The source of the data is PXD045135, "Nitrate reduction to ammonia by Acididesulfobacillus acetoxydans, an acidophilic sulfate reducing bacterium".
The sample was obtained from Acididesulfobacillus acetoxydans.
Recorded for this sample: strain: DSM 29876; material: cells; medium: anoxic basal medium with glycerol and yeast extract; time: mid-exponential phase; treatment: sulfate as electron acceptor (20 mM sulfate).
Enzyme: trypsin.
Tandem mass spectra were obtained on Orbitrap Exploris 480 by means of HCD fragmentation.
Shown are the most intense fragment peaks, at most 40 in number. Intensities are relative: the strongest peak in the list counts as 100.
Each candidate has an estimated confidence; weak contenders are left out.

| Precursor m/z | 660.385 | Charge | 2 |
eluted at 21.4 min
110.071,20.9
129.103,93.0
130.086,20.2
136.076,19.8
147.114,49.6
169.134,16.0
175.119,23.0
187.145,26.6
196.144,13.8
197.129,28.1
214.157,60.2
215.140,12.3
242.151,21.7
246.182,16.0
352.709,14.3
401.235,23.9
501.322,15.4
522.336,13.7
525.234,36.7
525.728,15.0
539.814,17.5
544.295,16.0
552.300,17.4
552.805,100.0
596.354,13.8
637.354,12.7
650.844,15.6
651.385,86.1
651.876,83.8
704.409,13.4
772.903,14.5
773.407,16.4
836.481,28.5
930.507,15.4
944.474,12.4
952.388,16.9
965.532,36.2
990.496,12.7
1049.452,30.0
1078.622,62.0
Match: QILEAKDYLVK, almost certain
Modified residues: none | Chemical formula: C61H102N14O18 | Monoisotopic mass: 1318.7497 Da | Backbone bonds with an ion: 8 of 10 | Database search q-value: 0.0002 | Protein: Pyruvate:ferredoxin oxidoreductase (DEACI_1074, A0A8S0WWS8) | Residues: 949-959 | Protein's organism: Acididesulfobacillus acetoxydans | Residues whose order the peaks leave open: A5-K6, Y8-L9
Marked peaks: 147.114 y1, 246.182 y2, 522.336 y4, 637.354 y5, 836.481 y7, 965.532 y8, 1078.622 y9, 539.814 y9^2+, 596.354 y10^2+, 242.151 b2, 129.103 y1-H2O, 130.086 y1-NH3, 944.474 b8-NH3, 214.157 a2, 651.385 parent-H2O^2+, 651.876 parent-NH3^2+, 136.076 Y immonium